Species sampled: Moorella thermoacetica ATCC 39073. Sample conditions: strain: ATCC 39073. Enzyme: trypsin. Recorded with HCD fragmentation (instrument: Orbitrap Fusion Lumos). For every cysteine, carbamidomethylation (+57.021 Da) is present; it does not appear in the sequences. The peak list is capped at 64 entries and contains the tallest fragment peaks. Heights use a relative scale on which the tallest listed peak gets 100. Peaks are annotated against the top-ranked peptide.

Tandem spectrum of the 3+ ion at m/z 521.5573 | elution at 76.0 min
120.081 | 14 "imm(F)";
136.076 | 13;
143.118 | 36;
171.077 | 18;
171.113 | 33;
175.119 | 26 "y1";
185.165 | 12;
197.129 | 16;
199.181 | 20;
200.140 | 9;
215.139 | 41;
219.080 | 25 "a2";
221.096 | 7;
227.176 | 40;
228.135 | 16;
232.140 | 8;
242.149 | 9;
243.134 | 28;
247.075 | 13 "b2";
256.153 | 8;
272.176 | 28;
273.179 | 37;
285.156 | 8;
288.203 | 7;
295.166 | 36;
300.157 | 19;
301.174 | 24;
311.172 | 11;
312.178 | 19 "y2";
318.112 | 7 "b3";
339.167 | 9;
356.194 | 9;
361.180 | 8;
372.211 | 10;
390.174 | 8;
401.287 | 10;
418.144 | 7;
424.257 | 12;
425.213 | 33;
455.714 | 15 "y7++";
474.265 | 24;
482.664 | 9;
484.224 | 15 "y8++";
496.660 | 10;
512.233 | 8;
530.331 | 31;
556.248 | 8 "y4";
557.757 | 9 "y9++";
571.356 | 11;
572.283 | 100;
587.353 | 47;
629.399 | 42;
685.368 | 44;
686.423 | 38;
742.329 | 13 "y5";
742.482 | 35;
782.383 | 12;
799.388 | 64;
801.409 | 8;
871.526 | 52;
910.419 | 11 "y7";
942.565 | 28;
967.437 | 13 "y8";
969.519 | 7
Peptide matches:
#1 DMAMFGPAWEDHR	90%
Mods: none; Chemical formula: C68H95N19O20S2; Theoretical neutral mass: 1561.6442 Da; Precursor error: +3.7 ppm; Bonds covered: 9 of 12; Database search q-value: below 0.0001; Order not fixed by the main ion series: D1-M2, P7-A8, E10-D11
Likely also present: AGLNLFSYR, 2+, precursor 520.78. Ions: b3 242.15, b4 356.19, y3 425.21, y4 572.28, y5 685.37, y8 969.52